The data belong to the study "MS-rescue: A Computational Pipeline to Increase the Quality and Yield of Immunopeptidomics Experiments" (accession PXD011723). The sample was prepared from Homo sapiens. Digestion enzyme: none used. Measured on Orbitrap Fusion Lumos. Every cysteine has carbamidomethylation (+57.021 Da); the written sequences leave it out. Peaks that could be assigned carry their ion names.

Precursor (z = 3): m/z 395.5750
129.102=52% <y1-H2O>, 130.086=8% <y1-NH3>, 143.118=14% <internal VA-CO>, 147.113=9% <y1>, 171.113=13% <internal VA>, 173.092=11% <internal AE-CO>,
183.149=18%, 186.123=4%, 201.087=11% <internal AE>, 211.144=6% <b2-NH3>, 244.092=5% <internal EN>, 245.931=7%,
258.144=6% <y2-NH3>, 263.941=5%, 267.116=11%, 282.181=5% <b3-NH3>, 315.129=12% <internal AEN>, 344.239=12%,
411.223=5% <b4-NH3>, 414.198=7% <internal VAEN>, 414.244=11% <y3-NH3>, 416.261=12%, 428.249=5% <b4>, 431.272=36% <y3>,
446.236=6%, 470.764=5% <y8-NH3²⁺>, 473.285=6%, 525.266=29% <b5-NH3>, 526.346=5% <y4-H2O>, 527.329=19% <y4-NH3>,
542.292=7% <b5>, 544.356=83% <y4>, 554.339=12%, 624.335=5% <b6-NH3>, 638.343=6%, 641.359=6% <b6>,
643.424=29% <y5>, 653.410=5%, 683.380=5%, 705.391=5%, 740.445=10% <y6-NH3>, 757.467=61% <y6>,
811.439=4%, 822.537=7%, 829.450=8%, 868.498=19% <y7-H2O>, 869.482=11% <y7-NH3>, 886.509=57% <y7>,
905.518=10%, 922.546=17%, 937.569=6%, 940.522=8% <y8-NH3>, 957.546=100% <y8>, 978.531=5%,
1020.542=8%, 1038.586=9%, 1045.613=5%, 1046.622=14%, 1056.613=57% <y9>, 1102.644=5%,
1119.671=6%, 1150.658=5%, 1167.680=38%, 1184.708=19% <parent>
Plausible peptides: {"KVAENVIRQK": "99%"}
Modifications: none
Formula: C51H93N17O15
Calculated mass: 1183.7037 Da
Precursor error: -0.5 ppm
Explained intensity: 74%
Protein's organism: Homo sapiens